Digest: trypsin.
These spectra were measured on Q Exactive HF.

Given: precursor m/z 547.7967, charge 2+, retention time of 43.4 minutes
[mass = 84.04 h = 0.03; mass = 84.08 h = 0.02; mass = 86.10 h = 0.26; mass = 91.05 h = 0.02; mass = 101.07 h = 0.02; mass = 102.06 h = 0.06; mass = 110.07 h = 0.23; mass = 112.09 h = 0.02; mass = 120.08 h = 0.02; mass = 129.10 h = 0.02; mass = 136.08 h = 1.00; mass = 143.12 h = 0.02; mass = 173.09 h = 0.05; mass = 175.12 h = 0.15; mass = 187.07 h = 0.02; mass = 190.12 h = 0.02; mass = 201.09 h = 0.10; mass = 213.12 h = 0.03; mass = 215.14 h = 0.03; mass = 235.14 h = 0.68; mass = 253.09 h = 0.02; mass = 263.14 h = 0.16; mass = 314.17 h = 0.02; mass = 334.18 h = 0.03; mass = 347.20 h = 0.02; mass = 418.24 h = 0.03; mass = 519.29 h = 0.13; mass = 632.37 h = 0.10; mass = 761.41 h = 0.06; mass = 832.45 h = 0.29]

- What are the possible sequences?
  YVAELTAATR, high

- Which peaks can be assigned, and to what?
  * 84.04 = immonium E-H2O
* 86.10 = immonium L/I
* 102.06 = immonium E
* 112.09 = immonium R-NH3
* 136.08 = immonium Y
* 173.09 = TA internal
* 175.12 = y1
* 201.09 = AE internal
* 215.14 = LT internal
* 235.14 = a2
* 263.14 = b2
* 314.17 = AEL internal
* 334.18 = b3
* 347.20 = y3
* 418.24 = y4
* 519.29 = y5
* 632.37 = y6
* 761.41 = y7
* 832.45 = y8

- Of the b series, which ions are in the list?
  b2 and b3.